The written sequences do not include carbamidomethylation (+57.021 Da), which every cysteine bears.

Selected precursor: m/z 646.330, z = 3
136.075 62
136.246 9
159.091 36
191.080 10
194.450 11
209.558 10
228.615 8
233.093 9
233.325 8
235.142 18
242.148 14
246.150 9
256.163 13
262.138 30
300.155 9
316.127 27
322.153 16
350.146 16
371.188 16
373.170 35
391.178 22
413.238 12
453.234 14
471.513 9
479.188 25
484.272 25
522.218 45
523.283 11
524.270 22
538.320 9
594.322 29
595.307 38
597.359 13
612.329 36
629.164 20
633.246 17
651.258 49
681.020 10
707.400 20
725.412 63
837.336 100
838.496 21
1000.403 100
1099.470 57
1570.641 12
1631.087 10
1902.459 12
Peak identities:
262.138 → y2+ +DK
391.178 → y3+ +E
522.218 → y4+ +M
651.258 → y5+ +E
837.336 → y6+ +W
1000.403 → y7+ +Y
1099.470 → y8+ +V
242.148 → b2+ +QL
612.329 → b6+
725.412 → b7+ +L
838.496 → b8+ +I
373.170 → y3-H2O+
633.246 → y5-H2O+
453.234 → b4-NH3+
523.283 → b5-H2O+
524.270 → b5-NH3+
594.322 → b6-H2O+
595.307 → b6-NH3+
707.400 → b7-H2O+
256.163 → int LAA
300.155 → int DLA
316.127 → int WE
322.153 → int YW-CO
350.146 → int YW
371.188 → int DLAA
413.238 → int LDLA
479.188 → int YWE
136.075 → immonium Y
159.091 → immonium W
Sequence: QLDLAALIVYWEMEDK
Confidence: 0.99
Modified residues: none
Elemental formula: C89H137N19O27S
Calculated mass: 1935.9652 Da
Intensity explained: 82%
Bond coverage: 10 of 15
Species: Homo sapiens
Order not shown by the fragments: Q1-L2, D3-A6, D15-K16

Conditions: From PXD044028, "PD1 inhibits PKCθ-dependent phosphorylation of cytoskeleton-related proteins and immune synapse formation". This one is from Homo sapiens. Protein cleavage by trypsin.